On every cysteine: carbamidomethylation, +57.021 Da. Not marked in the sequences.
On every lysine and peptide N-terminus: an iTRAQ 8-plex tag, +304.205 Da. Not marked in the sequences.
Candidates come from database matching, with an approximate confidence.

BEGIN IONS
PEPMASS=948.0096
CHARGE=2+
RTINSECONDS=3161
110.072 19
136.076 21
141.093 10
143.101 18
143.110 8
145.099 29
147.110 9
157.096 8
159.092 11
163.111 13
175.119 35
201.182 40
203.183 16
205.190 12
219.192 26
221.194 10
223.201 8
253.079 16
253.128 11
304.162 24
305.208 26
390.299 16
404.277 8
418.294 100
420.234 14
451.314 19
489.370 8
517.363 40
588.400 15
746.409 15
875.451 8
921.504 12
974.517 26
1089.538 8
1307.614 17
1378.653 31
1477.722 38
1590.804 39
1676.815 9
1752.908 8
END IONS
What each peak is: 418.294 is b1, 517.363 is b2, 1477.722 is y13, 175.119 is y1, 1378.653 is y12, 974.517 is y8, 304.162 is y2, 1307.614 is y11, 390.299 is a1, 588.400 is b3, 746.409 is y6, 921.504 is b6, 489.370 is a2, 1089.538 is y9, 875.451 is y7
Candidate sequences: {"LVASMDVELTVEER": "high"}
Modified residues: only the fixed ones; Monoisotopic mass: 1894.0024 Da; Intensity explained: 49%; Cleavages seen: 9 of 13; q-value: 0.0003; Observed mass: 1894.005 Da

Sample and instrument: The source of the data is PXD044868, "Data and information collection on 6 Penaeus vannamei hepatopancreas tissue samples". Sample origin: Penaeus vannamei. Shrimp (Penaeus vannamei) were injected with dsRNA against interferon regulatory factor (PvIRF) or control EGFP dsRNA, then infected with white spot syndrome virus 12 h later. Hepatopancreas was collected 12 h after infection, pooled into three subgroups per group, and profiled by iTRAQ quantitative proteomics. The sample: material: hepatopancreas; treatment: white spot syndrome virus infection; time: 12 h post infection. Enzyme: trypsin. Spectra were acquired on Q Exactive HF.